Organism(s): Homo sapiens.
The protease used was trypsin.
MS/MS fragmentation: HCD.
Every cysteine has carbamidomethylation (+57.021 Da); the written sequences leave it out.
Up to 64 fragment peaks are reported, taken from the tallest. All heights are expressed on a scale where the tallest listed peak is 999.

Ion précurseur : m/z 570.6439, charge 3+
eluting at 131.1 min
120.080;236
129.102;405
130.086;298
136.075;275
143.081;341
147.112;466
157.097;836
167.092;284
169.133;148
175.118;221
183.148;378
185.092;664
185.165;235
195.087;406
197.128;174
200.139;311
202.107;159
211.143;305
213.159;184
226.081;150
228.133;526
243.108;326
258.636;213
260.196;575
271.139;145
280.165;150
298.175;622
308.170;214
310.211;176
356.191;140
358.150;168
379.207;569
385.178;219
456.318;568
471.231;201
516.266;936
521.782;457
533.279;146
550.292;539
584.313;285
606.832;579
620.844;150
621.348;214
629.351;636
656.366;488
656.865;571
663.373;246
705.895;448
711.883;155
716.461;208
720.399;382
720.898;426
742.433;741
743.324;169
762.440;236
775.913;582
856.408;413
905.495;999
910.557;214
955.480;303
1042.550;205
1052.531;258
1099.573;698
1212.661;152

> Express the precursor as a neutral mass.
Taking the proton mass 1.00728 off the m/z and then multiplying by 3 gives 1708.910 Da.

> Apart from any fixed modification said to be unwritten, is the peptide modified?
Yes. On the peptide: carbamylation on the N-terminus.

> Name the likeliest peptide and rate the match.
(+43.01)-VQNLLGHYLIHGFR
Certainty: 99%

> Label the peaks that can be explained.
175.118 = y1, 379.207 = y3, 516.266 = y4, 258.636 = y4++, 629.351 = y5, 742.433 = y6, 905.495 = y7, 1042.550 = y8, 521.782 = y8++, 1099.573 = y9, 550.292 = y9++, 1212.661 = y10, 606.832 = y10++, 663.373 = y11++, 720.399 = y12++, 143.081 = b1, 271.139 = b2, 385.178 = b3, 711.883 = y12-NH3++, 775.913 = y13-NH3++, 167.092 = int. GH-CO, 195.087 = int. GH, 200.139 = int. NL-CO, 228.133 = int. NL, 243.108 = int. QN, 308.170 = int. LGH, 356.191 = int. QNL, 358.150 = int. GHY, 471.231 = int. LGHY, 120.080 = immonium F, 136.075 = immonium Y, 720.898 = y12++ isotope

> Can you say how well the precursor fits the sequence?
The calculated m/z comes out at 570.6460, for an error of -3.7 ppm.

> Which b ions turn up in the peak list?
b1, b2 and b3.